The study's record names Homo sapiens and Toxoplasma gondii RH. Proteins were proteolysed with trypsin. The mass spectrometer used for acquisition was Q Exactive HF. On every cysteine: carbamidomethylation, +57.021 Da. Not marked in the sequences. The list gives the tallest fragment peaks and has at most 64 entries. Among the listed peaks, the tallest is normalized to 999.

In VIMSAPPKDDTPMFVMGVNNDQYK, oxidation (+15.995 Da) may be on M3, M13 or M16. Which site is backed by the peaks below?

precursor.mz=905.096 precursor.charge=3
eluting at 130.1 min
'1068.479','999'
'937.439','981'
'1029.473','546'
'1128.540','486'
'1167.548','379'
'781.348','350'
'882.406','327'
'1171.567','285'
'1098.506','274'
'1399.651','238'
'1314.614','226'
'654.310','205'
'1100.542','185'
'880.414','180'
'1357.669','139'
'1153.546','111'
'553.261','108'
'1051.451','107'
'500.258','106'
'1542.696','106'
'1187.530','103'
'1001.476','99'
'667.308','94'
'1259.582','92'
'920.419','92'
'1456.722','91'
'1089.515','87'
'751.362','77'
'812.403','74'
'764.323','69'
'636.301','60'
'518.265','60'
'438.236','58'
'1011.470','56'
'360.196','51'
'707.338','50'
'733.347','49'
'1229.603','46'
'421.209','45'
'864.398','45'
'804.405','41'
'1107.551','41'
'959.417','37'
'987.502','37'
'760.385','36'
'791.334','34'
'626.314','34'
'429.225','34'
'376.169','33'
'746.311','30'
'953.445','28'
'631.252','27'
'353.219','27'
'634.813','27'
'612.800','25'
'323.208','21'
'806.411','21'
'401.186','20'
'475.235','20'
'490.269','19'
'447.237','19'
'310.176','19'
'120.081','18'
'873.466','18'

Site: M3. Peptide: VIM(+15.99)SAPPKDDTPMFVMGVNNDQYK. y19++ at 1098.506, b11 at 1171.567 and y13 at 1542.696 can be matched with the modification on M3, but not with it on M13. Ion evidence (y9 at 1068.479, y10 at 1167.548 and b11 at 1171.567) fits M3, not M16.

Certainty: very strong
Peak labels: 120.08 -> F immonium | 310.18 -> y2 | 323.21 -> internal PPK | 360.20 -> b3 | 376.17 -> internal PMF | 421.21 -> y3-NH3 | 438.24 -> y3 | 475.24 -> internal PMFV | 490.27 -> a5 | 500.26 -> b5-H2O | 518.27 -> b5 | 553.26 -> y4 | 634.81 -> b12++ | 654.31 -> internal PPKDDT | 667.31 -> y5 | 764.32 -> y6-NH3 | 781.35 -> y6 | 880.41 -> y7 | 920.42 -> y8-NH3 | 937.44 -> y8 | 1051.45 -> y9-NH3 | 1068.48 -> y9 | 1098.51 -> y19++ | 1153.55 -> b11-H2O | 1167.55 -> y10 | 1171.57 -> b11 | 1314.61 -> y11 | 1399.65 -> b13 | 1542.70 -> y13